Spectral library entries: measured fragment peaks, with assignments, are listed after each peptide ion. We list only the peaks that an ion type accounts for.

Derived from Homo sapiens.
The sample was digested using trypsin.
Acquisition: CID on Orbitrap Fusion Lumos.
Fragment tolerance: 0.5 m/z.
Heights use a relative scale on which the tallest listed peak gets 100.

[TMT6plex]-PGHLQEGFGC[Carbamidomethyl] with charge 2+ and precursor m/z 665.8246
236.15 15 y(2)
381.82 12 b(5)++
383.22 10 y(3)
422.18 5 y(4)-H2O
440.30 11 y(4)
446.34 20 b(6)++
493.37 3 a(3)
521.39 22 b(3)
548.36 63 b(8)++
551.35 7 y(5)-H2O
568.02 10 b(9)-H2O++
569.24 18 y(5)
576.85 100 b(9)++
606.50 5 a(4)
634.48 41 b(4)
635.54 3 b(4) isotope
657.05 53 p-H2O++
679.34 5 y(6)-H2O
697.37 13 y(6)
734.49 2 a(5)
762.53 51 b(5)
810.48 10 y(7)
891.58 52 b(6)
947.52 2 y(8)
948.59 27 b(7)
1095.70 27 b(8)
1152.69 13 b(9)
ID confidence: almost certain, 99%